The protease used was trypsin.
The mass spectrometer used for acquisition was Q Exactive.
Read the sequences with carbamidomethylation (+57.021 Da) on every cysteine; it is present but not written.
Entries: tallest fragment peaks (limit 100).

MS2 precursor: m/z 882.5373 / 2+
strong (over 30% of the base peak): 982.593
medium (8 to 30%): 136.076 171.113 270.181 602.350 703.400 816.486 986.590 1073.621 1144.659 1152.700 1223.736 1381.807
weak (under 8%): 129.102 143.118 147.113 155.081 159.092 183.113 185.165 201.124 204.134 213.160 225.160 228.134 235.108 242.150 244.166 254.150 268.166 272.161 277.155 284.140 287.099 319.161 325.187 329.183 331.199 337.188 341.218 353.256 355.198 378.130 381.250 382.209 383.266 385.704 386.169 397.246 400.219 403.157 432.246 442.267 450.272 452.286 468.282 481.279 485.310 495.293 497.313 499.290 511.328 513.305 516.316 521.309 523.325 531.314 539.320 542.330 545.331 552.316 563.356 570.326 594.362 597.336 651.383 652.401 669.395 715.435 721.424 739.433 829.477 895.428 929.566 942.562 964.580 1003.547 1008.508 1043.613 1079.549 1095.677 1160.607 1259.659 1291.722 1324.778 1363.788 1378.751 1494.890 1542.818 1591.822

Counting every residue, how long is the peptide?
Residue count: 19.

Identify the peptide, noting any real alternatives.
1. AVVIGTAGIPGLLASLSPK (0.99)

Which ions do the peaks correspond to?
982.593 = y10; 1152.700 = y12; 1381.807 = y15; 270.181 = b3; 171.113 = b2; 602.350 = y6; 1223.736 = y13; 1324.778 = y14; 739.433 = y16-NH3^2+; 143.118 = a2; 452.286 = internal PGLLA; 651.383 = b8-H2O; 531.314 = y5; 964.580 = y10-H2O; 1363.788 = y15-H2O; 268.166 = internal GIP; 244.166 = y2; 539.320 = internal PGLLAS; 185.165 = internal VI-CO; 1095.677 = y11; 129.102 = y1-H2O; 331.199 = y3; 242.150 = internal AGI; 381.250 = internal IPGL; 513.305 = y5-H2O; 1494.890 = y16; 325.187 = internal GIPG; 715.435 = y7; 147.113 = y1; 254.150 = internal IGT-H2O; 272.161 = internal IGT; 213.160 = internal VI; 523.325 = b6-H2O; 594.362 = b7-H2O; 155.081 = internal PG; 201.124 = internal SL; 669.395 = b8; 183.113 = internal SL-H2O; 383.266 = b4
Another precursor seems to contribute: VGGGDSFASGIITGLLDGK (2+, m/z 882.47): 204.134 = y2; 319.161 = y3; 386.169 = b5; 432.246 = y4; 545.331 = y5; 703.400 = y7; 816.486 = y8; 929.566 = y9; 986.590 = y10; 1073.621 = y11; 1144.659 = y12; 1291.722 = y13; 1378.751 = y14